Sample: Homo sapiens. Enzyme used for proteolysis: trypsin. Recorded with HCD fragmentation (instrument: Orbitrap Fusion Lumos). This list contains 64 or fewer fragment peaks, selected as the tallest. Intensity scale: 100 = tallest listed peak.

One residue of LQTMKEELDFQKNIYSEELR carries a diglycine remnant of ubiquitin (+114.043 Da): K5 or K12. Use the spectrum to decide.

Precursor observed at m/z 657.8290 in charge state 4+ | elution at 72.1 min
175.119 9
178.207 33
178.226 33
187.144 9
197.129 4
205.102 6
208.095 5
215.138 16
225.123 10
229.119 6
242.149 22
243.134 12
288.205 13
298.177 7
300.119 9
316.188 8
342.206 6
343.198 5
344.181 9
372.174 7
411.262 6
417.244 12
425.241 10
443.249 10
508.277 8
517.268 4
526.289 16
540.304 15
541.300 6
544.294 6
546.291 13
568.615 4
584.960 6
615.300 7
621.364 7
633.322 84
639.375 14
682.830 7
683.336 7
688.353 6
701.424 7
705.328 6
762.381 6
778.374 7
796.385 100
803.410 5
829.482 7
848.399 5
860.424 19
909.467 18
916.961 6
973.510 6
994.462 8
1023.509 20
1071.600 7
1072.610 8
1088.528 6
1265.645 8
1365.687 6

The modification is on K12: LQTMKEELDFQK(+114.04)NIYSEELR. The ions b8 at 973.510, b9 at 1088.528 and y9 at 1265.645 fit K12 and not K5.

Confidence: secure, 99%
Peaks accounted for: y1 +R 175.12; y2 +L 288.21; y3 +E 417.24; y4 +E 546.29; y5 +S 633.32; y6 +Y 796.39; y7 +I 909.47; y8 +N 1023.51; y9 +K(+114.04) 1265.65; b2 +LQ 242.15; b3 +T 343.20; b7 860.42; b8 +L 973.51; b9 +D 1088.53; b12++ +FQK(+114.04) 803.41; b14++ +NI 916.96; y5-H2O 615.30; y6-H2O 778.37; y10-H2O++ 688.35; y11-NH3++ 762.38; b2-NH3 225.12; EL-CO internal 215.14; LD internal 229.12; EL internal 243.13; EEL internal 372.17